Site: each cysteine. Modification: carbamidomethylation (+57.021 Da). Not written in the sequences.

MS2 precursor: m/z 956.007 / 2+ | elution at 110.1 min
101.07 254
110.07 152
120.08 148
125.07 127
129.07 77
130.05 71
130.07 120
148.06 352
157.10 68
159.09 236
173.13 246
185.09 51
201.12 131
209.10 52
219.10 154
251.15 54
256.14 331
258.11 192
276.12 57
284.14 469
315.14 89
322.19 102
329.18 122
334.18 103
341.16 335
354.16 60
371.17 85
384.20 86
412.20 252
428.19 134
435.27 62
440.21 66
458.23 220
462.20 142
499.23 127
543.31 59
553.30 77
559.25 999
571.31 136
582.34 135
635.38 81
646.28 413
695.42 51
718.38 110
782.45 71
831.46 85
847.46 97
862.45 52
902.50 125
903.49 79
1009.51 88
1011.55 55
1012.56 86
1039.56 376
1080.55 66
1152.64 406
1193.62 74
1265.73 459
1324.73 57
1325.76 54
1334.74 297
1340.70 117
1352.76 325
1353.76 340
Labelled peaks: 101.07 Imm-Q, 110.07 Imm-H, 120.08 Imm-F, 129.07 internal GA, 130.05 y1-H2O, 148.06 y1, 157.10 internal SP-CO, 159.09 Imm-W, 173.13 a2, 185.09 internal SP, 201.12 b2, 209.10 internal AH, 219.10 y2, 251.15 internal HI, 256.14 internal PW-CO, 258.11 y3-H2O, 276.12 y3, 284.14 internal PW, 315.14 internal WGA, 322.19 internal LAH, 329.18 b3, 341.16 internal PWG, 371.17 internal SPW, 412.20 internal PWGA, 428.19 internal SPWG, 435.27 internal LAHI, 440.21 b4-H2O, 458.23 b4, 462.20 y4, 543.31 a5, 553.30 b5-H2O, 559.25 y5, 571.31 b5, 646.28 y6, 718.38 b6, 831.46 b7, 902.50 b8, 903.49 y16-H2O 2+, 1009.51 y9, 1039.56 b9, 1080.55 y10, 1152.64 b10, 1193.62 y11, 1265.73 b11, 1334.74 b12-H2O, 1340.70 y12, 1352.76 b12, 1353.76 b12 M+1
ID: SLQELFLAHILSPWGAE
ID confidence: 0.99
PTMs: none; Formula: C90H135N21O25; Monoisotopic mass: 1909.9938 Da; Species: Homo sapiens; Order not shown by the fragments: S1-L2

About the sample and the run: Sample organism: Homo sapiens. Experimental condition: material: cultured cells; method: SILAC triplex (light, medium, heavy), Q Exactive HCD DDA; mixed cell types: embryonic stem cells, embryonic stem cell-derived MSC, bone marrow-derived MSC; extract: chromatin-bound protein fraction; fraction: 2. Peptide fragmentation: HCD.